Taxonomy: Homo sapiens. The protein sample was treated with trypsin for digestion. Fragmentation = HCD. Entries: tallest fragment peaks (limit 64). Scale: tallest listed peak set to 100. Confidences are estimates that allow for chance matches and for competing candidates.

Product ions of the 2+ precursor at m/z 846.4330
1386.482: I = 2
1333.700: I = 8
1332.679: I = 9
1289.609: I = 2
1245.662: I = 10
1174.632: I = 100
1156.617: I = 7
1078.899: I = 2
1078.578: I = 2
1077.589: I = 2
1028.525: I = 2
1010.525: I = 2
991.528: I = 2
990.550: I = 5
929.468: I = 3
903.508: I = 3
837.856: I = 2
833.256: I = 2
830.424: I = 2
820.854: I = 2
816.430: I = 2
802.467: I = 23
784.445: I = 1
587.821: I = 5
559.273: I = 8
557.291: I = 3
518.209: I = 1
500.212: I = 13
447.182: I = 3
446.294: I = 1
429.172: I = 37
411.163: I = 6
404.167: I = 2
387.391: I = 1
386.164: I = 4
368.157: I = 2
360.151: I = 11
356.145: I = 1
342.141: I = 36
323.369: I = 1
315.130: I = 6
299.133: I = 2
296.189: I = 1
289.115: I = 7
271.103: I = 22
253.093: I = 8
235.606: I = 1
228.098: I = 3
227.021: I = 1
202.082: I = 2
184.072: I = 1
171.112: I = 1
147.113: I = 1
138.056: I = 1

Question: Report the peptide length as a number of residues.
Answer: Residues: 18.

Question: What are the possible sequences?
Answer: [Carbamyl]-ASSASAPSSTPTGTTVVK [90%]

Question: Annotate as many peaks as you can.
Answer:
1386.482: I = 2 n/a
1333.700: I = 8 n/a
1332.679: I = 9 y14
1289.609: I = 2 n/a
1245.662: I = 10 y13
1174.632: I = 100 y12
1156.617: I = 7 y12-H2O
1078.899: I = 2 n/a
1078.578: I = 2 n/a
1077.589: I = 2 y11
1028.525: I = 2 n/a
1010.525: I = 2 n/a
991.528: I = 2 n/a
990.550: I = 5 y10
929.468: I = 3 n/a
903.508: I = 3 y9
837.856: I = 2 n/a
833.256: I = 2 n/a
830.424: I = 2 n/a
820.854: I = 2 n/a
816.430: I = 2 n/a
802.467: I = 23 y8
784.445: I = 1 y8-H2O
587.821: I = 5 y12++
559.273: I = 8 n/a
557.291: I = 3 int PTGTTV
518.209: I = 1 n/a
500.212: I = 13 b6-H2O
447.182: I = 3 b5
446.294: I = 1 y4
429.172: I = 37 b5-H2O
411.163: I = 6 n/a
404.167: I = 2 n/a
387.391: I = 1 n/a
386.164: I = 4 n/a
368.157: I = 2 n/a
360.151: I = 11 b4
356.145: I = 1 n/a
342.141: I = 36 b4-H2O
323.369: I = 1 n/a
315.130: I = 6 n/a
299.133: I = 2 n/a
296.189: I = 1 n/a
289.115: I = 7 b3
271.103: I = 22 b3-H2O
253.093: I = 8 n/a
235.606: I = 1 n/a
228.098: I = 3 n/a
227.021: I = 1 n/a
202.082: I = 2 b2
184.072: I = 1 b2-H2O
171.112: I = 1 n/a
147.113: I = 1 y1
138.056: I = 1 n/a